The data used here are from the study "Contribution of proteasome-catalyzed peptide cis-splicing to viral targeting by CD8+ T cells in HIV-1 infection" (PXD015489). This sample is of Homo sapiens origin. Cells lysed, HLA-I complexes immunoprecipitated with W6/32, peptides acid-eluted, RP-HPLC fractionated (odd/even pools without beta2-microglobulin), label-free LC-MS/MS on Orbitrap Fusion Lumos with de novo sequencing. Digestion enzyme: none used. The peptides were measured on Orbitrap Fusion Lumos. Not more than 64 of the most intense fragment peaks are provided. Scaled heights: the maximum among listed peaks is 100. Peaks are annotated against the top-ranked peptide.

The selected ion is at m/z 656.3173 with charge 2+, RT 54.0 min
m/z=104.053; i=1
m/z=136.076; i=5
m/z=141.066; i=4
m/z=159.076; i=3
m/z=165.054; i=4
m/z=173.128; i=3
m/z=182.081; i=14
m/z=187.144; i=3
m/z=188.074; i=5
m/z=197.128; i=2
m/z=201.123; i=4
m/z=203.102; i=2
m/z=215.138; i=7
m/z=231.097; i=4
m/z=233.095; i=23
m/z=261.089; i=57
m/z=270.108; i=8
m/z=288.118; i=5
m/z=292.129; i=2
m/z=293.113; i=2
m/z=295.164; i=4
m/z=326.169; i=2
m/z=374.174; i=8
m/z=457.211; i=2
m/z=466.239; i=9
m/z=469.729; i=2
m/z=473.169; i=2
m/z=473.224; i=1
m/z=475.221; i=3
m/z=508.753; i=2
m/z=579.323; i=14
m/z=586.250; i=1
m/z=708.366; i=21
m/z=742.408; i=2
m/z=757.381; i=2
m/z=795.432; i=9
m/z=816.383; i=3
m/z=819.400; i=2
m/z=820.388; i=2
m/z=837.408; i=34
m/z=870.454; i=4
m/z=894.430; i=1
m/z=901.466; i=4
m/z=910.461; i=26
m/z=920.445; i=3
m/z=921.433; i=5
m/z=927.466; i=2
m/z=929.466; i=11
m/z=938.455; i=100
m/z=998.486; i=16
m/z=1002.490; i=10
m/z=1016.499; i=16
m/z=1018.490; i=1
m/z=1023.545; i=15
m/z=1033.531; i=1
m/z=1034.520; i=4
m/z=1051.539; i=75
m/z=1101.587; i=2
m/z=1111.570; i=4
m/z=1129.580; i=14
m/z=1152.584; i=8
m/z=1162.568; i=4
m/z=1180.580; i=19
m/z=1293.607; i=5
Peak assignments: {"104.053": "imm(M)", "136.076": "imm(Y)", "182.081": "y1", "187.144": "int. IT-CO", "197.128": "int. IT-H2O", "203.102": "int. TE-CO", "215.138": "int. IT", "231.097": "int. TE", "233.095": "a2", "261.089": "b2", "292.129": "y2-H2O", "293.113": "y2-NH3", "374.174": "b3", "457.211": "b4-H2O", "466.239": "y3", "469.729": "y7²⁺", "473.224": "int. EITE", "475.221": "b4", "579.323": "y4", "586.250": "b5-H2O", "708.366": "y5", "819.400": "y6-H2O", "820.388": "y6-NH3", "837.408": "y6", "920.445": "y7-H2O", "921.433": "y7-NH3", "938.455": "y7", "1002.490": "b8", "1033.531": "y8-H2O", "1034.520": "y8-NH3", "1051.539": "y8", "1162.568": "y9-H2O", "1180.580": "y9"}
Suggested sequence: MEITEELRQY
Posterior probability: 0.99
Modifications: none; Theoretical neutral mass: 1310.6177 Da; Bond coverage: 9 of 9; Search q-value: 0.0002; Protein match: Gem-associated protein 8 (GEMIN8, Q9NWZ8); Location: 137-146; Taxon: Homo sapiens; Order not fixed by the main ion series: none